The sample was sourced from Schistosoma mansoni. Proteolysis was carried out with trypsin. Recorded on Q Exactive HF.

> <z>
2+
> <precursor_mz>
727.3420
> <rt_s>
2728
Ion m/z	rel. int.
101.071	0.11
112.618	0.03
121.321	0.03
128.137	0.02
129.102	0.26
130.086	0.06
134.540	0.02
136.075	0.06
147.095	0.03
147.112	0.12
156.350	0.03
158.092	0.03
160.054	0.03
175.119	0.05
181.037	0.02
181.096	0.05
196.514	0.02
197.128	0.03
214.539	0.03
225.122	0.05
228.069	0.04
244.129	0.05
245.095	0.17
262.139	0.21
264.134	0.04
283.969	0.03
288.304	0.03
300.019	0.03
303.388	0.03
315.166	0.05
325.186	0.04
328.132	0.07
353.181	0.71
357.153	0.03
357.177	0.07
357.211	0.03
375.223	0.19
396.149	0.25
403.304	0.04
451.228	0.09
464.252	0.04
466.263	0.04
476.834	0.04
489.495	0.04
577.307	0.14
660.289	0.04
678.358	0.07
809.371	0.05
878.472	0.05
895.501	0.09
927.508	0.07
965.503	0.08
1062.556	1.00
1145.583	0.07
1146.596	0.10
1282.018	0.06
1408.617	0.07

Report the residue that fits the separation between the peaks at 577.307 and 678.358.
With a residue mass of 101.048, threonine (T) matches the gap of 101.051.

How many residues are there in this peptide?
13 residues in total.

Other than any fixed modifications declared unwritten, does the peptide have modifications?
Yes, report oxidation on M1 and oxidation on M3.

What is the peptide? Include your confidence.
M(+15.99)PM(+15.99)PSSLTPFSAR - confident

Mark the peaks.
y1-NH3 at 158.092; y1 at 175.119; b2-CH4SO at 181.096; b2 at 245.095; b3-CH4SO at 328.132; y5 at 577.307; y6 at 678.358; y8 at 878.472; y9 at 965.503; y10 at 1062.556

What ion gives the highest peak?
Peak m/z 1062.556 -> y10: the last 10 residues (PSSLTPFSAR), charge 1+.